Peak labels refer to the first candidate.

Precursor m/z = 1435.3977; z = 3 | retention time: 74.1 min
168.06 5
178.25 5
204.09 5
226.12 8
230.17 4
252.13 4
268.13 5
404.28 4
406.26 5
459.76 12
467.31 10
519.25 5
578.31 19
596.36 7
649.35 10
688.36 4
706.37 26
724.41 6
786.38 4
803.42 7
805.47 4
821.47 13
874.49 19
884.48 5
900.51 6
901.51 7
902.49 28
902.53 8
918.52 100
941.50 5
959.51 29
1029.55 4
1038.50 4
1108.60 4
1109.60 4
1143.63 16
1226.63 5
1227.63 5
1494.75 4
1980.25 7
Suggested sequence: unidentified

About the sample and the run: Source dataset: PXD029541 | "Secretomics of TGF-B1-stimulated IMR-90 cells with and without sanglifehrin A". Derived from Homo sapiens. Experimental condition: strain: IMR-90; material: lung fibroblast culture supernatant (secretome); method: TMT multiplexed, Orbitrap Fusion Lumos; extract: tryptic peptides. The digestion used trypsin.